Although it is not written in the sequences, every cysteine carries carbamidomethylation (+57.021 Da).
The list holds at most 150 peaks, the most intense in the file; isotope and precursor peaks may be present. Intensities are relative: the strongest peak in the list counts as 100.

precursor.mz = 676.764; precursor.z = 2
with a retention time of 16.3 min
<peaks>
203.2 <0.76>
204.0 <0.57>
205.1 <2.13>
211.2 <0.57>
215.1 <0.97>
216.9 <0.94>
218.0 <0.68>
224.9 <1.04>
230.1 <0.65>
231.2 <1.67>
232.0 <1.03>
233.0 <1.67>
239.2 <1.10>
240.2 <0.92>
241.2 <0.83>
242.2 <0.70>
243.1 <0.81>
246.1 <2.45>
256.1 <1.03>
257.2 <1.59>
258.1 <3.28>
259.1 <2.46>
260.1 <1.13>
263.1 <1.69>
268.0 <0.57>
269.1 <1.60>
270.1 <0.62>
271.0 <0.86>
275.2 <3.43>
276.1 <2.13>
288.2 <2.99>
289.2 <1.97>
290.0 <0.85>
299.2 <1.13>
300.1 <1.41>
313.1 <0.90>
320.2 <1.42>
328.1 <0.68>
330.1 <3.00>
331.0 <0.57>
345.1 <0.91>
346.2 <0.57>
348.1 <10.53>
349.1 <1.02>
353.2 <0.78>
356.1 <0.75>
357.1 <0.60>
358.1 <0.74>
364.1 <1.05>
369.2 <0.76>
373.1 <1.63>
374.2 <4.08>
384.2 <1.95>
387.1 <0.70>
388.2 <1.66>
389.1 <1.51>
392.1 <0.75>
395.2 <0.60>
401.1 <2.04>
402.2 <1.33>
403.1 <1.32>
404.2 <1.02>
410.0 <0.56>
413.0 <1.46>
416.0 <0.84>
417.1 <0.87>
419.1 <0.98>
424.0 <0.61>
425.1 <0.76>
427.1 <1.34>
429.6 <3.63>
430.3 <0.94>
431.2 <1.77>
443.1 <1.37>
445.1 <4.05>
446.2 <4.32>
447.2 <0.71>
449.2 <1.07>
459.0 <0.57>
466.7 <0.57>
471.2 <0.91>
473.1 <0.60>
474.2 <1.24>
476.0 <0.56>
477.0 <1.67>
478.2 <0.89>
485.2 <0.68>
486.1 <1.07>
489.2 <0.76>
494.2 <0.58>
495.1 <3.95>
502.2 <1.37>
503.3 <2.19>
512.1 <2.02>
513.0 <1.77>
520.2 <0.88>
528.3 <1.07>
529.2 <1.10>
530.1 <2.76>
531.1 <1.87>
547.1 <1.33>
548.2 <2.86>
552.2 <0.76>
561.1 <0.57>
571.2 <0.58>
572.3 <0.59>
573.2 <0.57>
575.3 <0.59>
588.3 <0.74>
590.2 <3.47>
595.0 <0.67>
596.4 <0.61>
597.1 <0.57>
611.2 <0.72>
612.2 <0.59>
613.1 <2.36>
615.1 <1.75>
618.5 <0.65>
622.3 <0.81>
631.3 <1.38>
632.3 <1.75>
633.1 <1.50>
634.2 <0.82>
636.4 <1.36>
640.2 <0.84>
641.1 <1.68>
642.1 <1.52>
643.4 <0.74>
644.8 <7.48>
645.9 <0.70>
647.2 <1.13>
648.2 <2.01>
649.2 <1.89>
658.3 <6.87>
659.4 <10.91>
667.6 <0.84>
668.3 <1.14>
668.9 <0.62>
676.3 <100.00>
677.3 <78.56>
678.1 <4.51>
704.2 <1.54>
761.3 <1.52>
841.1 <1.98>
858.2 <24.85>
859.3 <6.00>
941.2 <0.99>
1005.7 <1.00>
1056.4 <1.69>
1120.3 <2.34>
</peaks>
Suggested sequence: MTDM(ox)PGNGENDR (probable, 95%)
Modified residues: oxidation on M4
Formula: C50H81N17O23S2
Monoisotopic mass: 1351.5133 Da
Share of listed intensity explained: 16%
Order not shown by the fragments: M1-T2, G8-E9, N10-R12
Assigned peaks:
y(8) 858.2
b(3) 348.1
y(8) iso1 859.3
b(4) 495.1
y(8)++ 429.6
y(5) 590.2
b(3)-H2O 330.1
y(10) 1120.3
y(9)++ 503.3
a(2) 205.1
b(2) 233.0
y(6) 704.2
y(7) 761.3
y(3) 404.2
y(3)-NH3 387.1

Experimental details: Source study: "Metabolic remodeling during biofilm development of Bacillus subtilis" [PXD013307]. This sample is of Bacillus subtilis subsp. subtilis NCIB 3610 = ATCC 6051 = DSM 10 origin. Conditions of this sample: strain: NCIB 3610; material: pellicle biofilm cells; time: 28 h. Enzymatic digestion was performed using trypsin. Precursors were fragmented using HCD. Fragment tolerance: 0.5 m/z.